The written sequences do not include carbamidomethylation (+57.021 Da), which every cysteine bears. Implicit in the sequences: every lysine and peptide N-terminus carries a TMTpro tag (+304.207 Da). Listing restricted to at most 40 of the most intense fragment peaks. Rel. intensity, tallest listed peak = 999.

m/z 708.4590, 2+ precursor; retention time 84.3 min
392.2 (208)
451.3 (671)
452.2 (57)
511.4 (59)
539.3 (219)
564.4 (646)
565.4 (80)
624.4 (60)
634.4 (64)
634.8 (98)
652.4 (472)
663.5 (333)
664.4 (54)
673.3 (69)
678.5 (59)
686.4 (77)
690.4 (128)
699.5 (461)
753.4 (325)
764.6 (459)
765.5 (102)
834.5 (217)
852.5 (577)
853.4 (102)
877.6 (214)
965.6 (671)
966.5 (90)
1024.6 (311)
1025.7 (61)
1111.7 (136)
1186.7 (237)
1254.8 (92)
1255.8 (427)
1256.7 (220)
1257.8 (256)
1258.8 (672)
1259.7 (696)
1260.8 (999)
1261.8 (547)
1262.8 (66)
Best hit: SFLTVIK [confident]
Mods: only the fixed ones; Elemental formula: C55[13C]14H116N10[15N]4O16; Monoisotopic mass: 1414.9045 Da; Precursor error: -0.7 ppm; Matched intensity: 58%; Bond coverage: 6 of 6; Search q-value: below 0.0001; From protein: NAD-specific glutamate dehydrogenase, large form (KY5_3163c, A0A291Q8Z4); Taxon: Streptomyces formicae; Observed mass: 1414.903 Da
Annotation: 392.2: b1 | 451.3: y1 | 452.2: y1+i | 511.4: a2 | 539.3: b2 | 564.4: y2 | 565.4: y2+i | 624.4: a3 | 634.4: b3-H2O | 652.4: b3 | 663.5: y3 | 664.4: y3+i | 699.5: prec-H2O^2 | 753.4: b4 | 764.6: y4 | 765.5: y4+i | 834.5: b5-H2O | 852.5: b5 | 853.4: b5+i | 877.6: y5 | 965.6: b6 | 966.5: b6+i | 1024.6: y6 | 1025.7: y6+i

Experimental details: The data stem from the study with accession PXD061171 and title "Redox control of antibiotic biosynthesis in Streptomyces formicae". Derived from Streptomyces formicae. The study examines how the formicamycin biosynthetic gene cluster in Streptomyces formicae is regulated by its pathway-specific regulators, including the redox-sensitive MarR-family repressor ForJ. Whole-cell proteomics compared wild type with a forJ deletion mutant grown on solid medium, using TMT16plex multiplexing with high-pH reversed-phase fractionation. Conditions of this sample: material: whole-cell biomass; medium: SFM agar; time: 5 days growth. For digestion, trypsin was used. Spectra were recorded on Orbitrap Eclipse using CID fragmentation. Fragment masses are of low resolution, good to about 0.5 m/z.